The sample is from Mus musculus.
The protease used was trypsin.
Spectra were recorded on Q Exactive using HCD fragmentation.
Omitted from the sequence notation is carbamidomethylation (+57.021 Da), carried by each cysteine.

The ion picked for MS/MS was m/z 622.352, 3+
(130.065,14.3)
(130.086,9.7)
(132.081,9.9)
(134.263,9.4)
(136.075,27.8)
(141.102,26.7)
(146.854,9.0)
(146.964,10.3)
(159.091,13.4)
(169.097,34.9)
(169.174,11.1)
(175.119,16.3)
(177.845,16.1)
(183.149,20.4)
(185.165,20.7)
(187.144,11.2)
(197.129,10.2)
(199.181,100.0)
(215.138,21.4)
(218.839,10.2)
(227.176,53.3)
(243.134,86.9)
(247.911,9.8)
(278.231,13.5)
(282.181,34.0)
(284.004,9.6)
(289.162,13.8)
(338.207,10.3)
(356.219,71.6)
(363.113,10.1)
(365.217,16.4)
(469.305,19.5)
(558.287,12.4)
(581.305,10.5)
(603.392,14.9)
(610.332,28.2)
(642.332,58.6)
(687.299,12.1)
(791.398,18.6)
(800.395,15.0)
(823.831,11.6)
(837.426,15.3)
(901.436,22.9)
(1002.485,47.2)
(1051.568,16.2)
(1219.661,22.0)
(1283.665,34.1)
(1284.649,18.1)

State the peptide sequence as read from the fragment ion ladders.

Charge 3+ and m/z 622.352 put the neutral mass of the precursor at 1864.034 Da.

Stepping through the y ions from the C-terminus, beginning from water plus a proton (19.018):
y1 175.119: +156.101 = R
y2 289.162: +114.043 = N
y(n) 687.299: +398.137 = a stretch that the mass alone does not identify
y(n) 800.395: +113.096 = L/I
y(n) 901.436: +101.041 = T
y(n) 1002.485: +101.049 = T
y(n) 1283.665: +281.180 = a stretch that the mass alone does not identify
MH+ - last y ion: 581.38 = a stretch that the mass alone does not identify

b ions read from the N-terminal end; the starting point is a proton (1.007):
b2 227.176: +226.169 = perhaps L/I + L/I
b3 356.219: +129.043 = E
b4 469.305: +113.086 = L/I

Across the two ladders, b 469.305 to the complement of y 1283.665: 113.08 = L/I

Reading, N- to C-terminus: <226.169>ELL<281.180>TTL<398.137>NR (unresolved stretches are given as masses). L stands for leucine or isoleucine, which have the same mass.

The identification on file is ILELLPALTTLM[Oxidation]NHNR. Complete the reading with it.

- IL: calculated 226.168, observed 226.169
- PAL: calculated 281.174, observed 281.180
- M[Oxidation]NH: calculated 398.137, observed 398.137
The peptide's calculated mass is 1864.024 Da.

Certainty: 0.99
Assignments:
m/z 175.119: y1
m/z 289.162: y2
m/z 687.299: y5
m/z 800.395: y6
m/z 901.436: y7
m/z 1002.485: y8
m/z 558.287: y9++
m/z 1283.665: y11
m/z 642.332: y11++
m/z 227.176: b2
m/z 356.219: b3
m/z 469.305: b4
m/z 1051.568: y9-CH4SO
m/z 1219.661: y11-CH4SO
m/z 610.332: y11-CH4SO++
m/z 338.207: b3-H2O
m/z 199.181: a2
m/z 141.102: internal PA-CO
m/z 169.097: internal PA
m/z 187.144: internal LT-CO
m/z 197.129: internal LT-H2O
m/z 215.138: internal LT
m/z 243.134: internal LE
m/z 282.181: internal LPA